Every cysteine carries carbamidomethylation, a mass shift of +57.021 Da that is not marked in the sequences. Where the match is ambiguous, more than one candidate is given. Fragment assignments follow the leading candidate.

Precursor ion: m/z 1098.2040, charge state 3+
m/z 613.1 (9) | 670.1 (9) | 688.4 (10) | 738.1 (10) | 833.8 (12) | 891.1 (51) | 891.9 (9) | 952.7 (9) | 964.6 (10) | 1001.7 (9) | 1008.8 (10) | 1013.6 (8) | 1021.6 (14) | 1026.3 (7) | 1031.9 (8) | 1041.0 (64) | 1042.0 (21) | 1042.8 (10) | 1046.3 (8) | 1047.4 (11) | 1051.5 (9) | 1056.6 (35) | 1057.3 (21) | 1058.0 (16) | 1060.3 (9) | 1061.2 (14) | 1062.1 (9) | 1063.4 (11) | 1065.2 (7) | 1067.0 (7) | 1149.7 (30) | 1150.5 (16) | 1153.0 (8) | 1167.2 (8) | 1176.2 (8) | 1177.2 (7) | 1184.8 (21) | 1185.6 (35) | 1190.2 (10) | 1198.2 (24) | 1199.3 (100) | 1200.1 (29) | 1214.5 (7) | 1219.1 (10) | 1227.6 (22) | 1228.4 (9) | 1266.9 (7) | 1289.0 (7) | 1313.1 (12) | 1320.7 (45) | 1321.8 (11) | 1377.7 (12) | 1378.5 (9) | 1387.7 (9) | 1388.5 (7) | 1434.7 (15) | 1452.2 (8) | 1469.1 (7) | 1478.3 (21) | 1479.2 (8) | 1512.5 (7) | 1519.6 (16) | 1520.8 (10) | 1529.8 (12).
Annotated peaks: 1512.5 -> y14, 688.4 -> b6, 891.1 -> b14^2, 964.6 -> b15^2, 1021.6 -> b16^2, 1057.3 -> b17^2, 1149.7 -> b19^2, 1199.3 -> b20^2, 1227.6 -> b21^2, 1320.7 -> b22^2, 1377.7 -> b23^2, 1434.7 -> b24^2, 1478.3 -> b25^2, 1190.2 -> b20-H2O^2, 1469.1 -> b25-H2O^2
Possible peptides:
* LR(+6)ISPDR(+6)VYINYYDM(ox)NAANVGWNNSTFA - firm
Calculated monoisotopic mass: 3291.5810 Da
Mass error: +2.8 ppm
Intensity explained: 37%
Cleavages seen: 12 of 27
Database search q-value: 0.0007
Species: Homo sapiens

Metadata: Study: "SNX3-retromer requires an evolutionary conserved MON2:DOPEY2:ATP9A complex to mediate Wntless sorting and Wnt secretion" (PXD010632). The sample under study is from Homo sapiens. Sample details: strain: RPE-1; material: cell lysate; extract: GFP nanotrap immunoprecipitation; silac channels: GFP (light), GFP-SNX3 (medium), GFP-SNX12 (heavy). Digestion was done with trypsin. For these measurements the instrument was LTQ Orbitrap Velos and fragmentation was done by CID. The fragment scans are low resolution (about ±0.5 m/z).